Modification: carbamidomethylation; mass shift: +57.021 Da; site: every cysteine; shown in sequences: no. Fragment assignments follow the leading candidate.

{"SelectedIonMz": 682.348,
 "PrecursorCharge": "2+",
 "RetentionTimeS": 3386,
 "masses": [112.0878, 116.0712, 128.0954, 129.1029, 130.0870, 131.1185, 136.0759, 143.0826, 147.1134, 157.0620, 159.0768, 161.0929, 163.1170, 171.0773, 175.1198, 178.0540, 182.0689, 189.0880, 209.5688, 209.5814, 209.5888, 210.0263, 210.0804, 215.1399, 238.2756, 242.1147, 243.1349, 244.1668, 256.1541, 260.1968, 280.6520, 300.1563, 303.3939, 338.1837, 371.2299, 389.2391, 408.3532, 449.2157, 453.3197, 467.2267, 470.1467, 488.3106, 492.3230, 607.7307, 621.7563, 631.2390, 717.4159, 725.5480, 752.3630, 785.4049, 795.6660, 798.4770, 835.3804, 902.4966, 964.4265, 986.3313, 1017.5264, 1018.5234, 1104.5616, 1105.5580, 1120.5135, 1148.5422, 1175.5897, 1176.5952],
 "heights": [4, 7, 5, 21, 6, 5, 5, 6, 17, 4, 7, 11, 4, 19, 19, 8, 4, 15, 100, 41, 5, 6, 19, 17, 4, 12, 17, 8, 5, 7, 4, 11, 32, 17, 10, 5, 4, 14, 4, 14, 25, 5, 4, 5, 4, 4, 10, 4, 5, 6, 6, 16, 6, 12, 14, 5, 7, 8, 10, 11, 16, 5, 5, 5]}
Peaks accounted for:
129.1029: y1-H2O
130.0870: y1-NH3
147.1134: y1
161.0929: a2
171.0773: b2-H2O
189.0880: b2
242.1147: b3-H2O
260.1968: y2
371.2299: y3-H2O
389.2391: y3
488.3106: y4
717.4159: y6
902.4966: y8
1017.5264: y9
1018.5234: y9 M+1
1104.5616: y10
1105.5580: y10 M+1
1175.5897: y11
1176.5952: y11 M+1
Peptide: STASDGQTQVEIK
How sure: good
Could also be: none
Intensity explained: 27%
Backbone bonds with an ion: 9 of 12
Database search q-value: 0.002
Protein match: Heat shock 70 kDa protein cognate 5 (Hsc70-5, P29845)
Location: 473-485
Organism: Drosophila melanogaster
Order not fixed by the main ion series: S1-T2, G6-Q7, T8-Q9

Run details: Sample source (organism): Drosophila melanogaster. Enzyme used for proteolysis: trypsin. Ion dissociation was performed by HCD.